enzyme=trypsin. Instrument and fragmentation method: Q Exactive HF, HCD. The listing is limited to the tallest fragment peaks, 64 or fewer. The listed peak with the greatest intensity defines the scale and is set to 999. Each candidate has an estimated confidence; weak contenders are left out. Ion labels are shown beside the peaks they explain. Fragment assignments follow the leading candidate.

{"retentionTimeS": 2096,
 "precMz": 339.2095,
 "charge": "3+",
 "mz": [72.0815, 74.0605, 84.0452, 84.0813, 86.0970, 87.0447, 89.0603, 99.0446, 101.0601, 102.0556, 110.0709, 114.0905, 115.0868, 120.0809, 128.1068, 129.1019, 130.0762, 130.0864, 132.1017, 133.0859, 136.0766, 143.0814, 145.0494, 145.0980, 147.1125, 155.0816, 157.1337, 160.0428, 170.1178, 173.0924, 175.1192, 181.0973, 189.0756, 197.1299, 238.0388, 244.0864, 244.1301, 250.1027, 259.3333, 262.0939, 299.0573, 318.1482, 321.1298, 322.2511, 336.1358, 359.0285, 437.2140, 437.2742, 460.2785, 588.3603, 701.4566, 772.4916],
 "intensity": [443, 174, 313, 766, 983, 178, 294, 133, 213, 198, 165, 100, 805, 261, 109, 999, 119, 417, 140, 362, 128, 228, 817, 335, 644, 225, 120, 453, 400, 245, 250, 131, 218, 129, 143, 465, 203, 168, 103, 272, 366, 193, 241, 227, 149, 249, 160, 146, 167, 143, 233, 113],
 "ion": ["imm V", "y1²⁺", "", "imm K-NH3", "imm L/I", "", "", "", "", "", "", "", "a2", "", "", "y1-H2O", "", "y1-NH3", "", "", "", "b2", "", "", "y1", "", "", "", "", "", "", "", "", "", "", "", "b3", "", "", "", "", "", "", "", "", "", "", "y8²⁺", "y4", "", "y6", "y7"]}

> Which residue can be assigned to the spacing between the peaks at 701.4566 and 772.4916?
It works out to 71.0350, which fits alanine (A) (residue mass 71.0371).

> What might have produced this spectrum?
#1 AATALKDVVK [99%]

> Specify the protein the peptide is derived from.
Protein disulfide-isomerase A6 (PDIA6, Q15084), residues 68 to 77.

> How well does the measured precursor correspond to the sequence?
We calculate m/z 339.2097, so the error is -0.7 ppm.